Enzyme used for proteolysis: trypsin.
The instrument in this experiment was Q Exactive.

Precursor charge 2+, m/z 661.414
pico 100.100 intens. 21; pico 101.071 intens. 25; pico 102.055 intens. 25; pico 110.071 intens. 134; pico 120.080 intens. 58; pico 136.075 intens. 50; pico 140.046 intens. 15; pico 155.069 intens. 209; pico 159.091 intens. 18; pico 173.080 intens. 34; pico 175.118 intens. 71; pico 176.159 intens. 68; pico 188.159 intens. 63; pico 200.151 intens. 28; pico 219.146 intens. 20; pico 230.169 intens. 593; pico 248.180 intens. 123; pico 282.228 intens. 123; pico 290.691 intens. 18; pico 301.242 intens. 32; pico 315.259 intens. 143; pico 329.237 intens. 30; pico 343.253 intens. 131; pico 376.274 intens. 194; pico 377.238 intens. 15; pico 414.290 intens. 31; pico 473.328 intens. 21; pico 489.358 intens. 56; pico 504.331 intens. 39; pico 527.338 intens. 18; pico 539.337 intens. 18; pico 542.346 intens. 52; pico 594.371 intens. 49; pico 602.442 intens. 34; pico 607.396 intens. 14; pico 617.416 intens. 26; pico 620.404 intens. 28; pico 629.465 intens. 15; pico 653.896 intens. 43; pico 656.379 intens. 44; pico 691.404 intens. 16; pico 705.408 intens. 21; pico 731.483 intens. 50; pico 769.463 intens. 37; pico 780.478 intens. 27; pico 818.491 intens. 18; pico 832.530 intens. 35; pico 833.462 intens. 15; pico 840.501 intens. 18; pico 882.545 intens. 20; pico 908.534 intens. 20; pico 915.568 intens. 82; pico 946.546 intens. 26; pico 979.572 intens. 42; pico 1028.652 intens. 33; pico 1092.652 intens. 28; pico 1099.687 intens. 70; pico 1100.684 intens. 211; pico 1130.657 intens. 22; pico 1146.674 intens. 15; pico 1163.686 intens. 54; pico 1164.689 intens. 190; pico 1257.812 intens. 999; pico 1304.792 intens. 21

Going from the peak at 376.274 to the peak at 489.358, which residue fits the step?
Measured gap 113.084 versus residue mass 113.084: a match to leucine or isoleucine (L/I).

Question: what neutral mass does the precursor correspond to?
1320.813 Da, where the mass equals 2 times (m/z − 1.00728).

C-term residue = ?
Lysine (K).

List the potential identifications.
(tmt)-LM(ox)TELLK(tmt) (prob. 0.99)

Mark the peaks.
376.27: y1 +K(tmt), 489.36: y2 +L, 602.44: y3 +L, 731.48: y4 +E, 832.53: y5 +T, 979.57: y6 +M(ox), 343.25: b1 +(tmt)-L, 833.46: b5, 946.55: b6 +L, 915.57: y6-CH4SO, 527.34: b3-CH4SO, 656.38: b4-CH4SO, 769.46: b5-CH4SO, 882.55: b6-CH4SO, 315.26: a1, 102.06: imm(E), 230.17: whole tag